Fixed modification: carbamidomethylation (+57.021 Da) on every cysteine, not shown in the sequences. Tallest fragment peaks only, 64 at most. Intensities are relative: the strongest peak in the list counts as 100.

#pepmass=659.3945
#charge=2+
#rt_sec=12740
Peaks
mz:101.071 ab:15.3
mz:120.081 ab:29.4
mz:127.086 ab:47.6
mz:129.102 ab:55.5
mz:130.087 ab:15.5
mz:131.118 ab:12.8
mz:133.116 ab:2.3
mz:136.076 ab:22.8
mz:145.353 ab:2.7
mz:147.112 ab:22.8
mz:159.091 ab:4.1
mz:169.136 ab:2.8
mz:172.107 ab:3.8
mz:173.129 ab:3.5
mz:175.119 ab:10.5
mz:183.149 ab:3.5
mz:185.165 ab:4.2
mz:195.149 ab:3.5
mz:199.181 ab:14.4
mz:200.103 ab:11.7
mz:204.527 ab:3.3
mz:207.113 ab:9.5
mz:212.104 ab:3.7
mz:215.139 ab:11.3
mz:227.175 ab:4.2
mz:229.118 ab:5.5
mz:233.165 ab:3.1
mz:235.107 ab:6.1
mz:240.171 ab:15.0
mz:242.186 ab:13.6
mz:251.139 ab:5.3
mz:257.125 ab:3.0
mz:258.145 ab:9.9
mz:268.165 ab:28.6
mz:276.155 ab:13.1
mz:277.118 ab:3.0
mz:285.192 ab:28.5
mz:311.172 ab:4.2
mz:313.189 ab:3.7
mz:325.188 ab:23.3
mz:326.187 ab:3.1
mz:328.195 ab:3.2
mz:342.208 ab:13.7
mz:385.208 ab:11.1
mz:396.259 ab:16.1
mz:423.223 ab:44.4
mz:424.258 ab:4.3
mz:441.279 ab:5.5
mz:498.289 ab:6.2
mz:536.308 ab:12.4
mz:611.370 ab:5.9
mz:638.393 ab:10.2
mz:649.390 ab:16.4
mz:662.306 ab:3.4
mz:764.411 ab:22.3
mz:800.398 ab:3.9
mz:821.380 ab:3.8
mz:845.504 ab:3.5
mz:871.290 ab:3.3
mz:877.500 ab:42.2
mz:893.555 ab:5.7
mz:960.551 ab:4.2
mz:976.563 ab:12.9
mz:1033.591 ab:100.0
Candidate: [Carbamyl]-LKGVIDLIFEK, 98%
Chemical formula: C62H104N14O17
Precursor mass error: +3.1 ppm
Species: Homo sapiens
Stretches of unproven order: L1-K2
What each peak is:
immonium F 120.081
a1 129.102
y1-NH3 130.087
y1 147.112
internal-LI-CO 199.181
internal-LI 227.175
internal-ID 229.118
y2-H2O 258.145
b2-NH3 268.165
y2 276.155
internal-FE 277.118
b2 285.192
b3-NH3 325.188
internal-GVID 385.208
y3 423.223
b4-NH3 424.258
b4 441.279
y4 536.308
y5 649.390
y6 764.411
y7 877.500
y8 976.563
y9 1033.591

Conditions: Organism(s): Homo sapiens. Sample conditions: strain: LoVo. Digestion enzyme: trypsin. Fragmentation = HCD.